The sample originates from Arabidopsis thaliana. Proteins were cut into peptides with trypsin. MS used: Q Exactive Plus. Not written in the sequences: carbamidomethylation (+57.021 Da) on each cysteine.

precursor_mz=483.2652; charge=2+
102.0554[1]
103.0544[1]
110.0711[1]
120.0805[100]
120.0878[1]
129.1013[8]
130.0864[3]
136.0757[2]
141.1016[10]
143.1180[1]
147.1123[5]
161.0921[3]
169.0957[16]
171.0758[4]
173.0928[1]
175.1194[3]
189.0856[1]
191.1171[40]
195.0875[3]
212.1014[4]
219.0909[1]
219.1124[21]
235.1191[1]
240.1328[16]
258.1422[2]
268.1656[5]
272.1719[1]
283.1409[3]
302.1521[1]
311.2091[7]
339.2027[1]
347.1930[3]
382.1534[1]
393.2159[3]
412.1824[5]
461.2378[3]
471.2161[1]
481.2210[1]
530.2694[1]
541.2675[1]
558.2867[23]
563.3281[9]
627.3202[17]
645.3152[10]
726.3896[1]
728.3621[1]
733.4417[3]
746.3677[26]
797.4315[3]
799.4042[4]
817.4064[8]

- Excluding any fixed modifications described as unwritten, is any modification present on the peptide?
  Yes, specifically oxidation on M7.

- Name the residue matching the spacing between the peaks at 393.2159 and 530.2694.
  Peak-to-peak difference 137.0535; matches histidine (H), residue mass 137.0589.

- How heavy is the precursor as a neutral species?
  The m/z less the proton mass (1.00728), all multiplied by 2, is 964.516 Da.

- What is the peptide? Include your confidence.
  APAVPHM(ox)VK (confidence 99%)

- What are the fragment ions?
  - y1+, 147.1123
- y3+, 393.2159
- y4+, 530.2694
- y5+, 627.3202
- y6+, 726.3896
- y7+, 797.4315
- b2+, 169.0957
- b3+, 240.1328
- b4+, 339.2027
- y1-H2O+, 129.1013
- y1-NH3+, 130.0864
- y5-CH4SO+, 563.3281
- a2+, 141.1016
- Imm-H, 110.0711
Likely interfering peptide: FATSPNAEK [z=2] - b2+ 219.1124, y3+ 347.1930, y5+ 558.2867, y6+ 645.3152, y7+ 746.3677